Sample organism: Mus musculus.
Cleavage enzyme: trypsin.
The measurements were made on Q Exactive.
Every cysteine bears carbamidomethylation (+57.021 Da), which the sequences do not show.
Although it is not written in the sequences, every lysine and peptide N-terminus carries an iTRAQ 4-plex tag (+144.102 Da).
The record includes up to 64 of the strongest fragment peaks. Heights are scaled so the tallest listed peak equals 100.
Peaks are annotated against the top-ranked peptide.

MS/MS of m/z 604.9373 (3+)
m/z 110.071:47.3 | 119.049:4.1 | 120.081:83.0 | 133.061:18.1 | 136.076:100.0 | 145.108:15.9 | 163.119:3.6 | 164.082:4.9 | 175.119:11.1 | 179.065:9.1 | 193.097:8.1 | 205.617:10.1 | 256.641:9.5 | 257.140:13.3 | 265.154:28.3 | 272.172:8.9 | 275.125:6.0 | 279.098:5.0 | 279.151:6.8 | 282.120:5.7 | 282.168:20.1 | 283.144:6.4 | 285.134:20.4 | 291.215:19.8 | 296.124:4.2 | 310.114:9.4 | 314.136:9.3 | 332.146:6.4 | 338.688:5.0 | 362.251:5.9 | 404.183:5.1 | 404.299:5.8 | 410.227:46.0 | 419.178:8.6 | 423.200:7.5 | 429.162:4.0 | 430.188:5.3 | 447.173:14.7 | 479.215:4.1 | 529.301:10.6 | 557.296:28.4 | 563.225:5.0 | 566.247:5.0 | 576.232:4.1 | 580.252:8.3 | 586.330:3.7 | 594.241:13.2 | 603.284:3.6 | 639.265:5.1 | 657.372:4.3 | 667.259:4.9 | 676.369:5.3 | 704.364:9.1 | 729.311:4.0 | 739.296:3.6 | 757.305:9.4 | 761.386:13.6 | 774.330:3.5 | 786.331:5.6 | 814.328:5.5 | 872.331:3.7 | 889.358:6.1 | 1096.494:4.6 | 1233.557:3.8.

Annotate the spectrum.
133.061: y1 +N, 296.124: y2 +Y, 580.252: y4 +HF, 774.330: y6 +GH, 889.358: y7 +N(deam), 282.168: b1 +H, 410.227: b2 +Q, 205.617: b2 2+, 557.296: b3 +F, 279.151: b3 2+, 704.364: b4 +F, 761.386: b5 +G, 1096.494: b8 +YN(deam)G, 1233.557: b9 +H, 279.098: y2-NH3, 563.225: y4-NH3, 757.305: y6-NH3, 872.331: y7-NH3, 529.301: a3, 676.369: a4, 257.140: int(HF-CO), 275.125: int(HH), 285.134: int(HF), 310.114: int(N(deam)GH), 332.146: int(GHH), 423.200: int(QFF), 447.173: int(N(deam)GHH), 479.215: int(GHHF), 110.071: imm H, 120.081: imm F, 136.076: imm Y, 145.108: intact tag

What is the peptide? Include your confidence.
HQFFGYN(deam)GHHFYN
Est. probability: 99%

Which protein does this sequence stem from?
Sperm-associated microtubule inner protein 4 (Spmip4, Q9D5Y0), residues 576 to 588.

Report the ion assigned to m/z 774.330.
Peak m/z 774.330 -> y6: the last 6 residues (GHHFYN), charge 1+.

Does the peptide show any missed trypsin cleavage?
The peptide contains none.

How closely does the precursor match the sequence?
Calculation gives m/z 604.9382, hence an error of -1.4 ppm.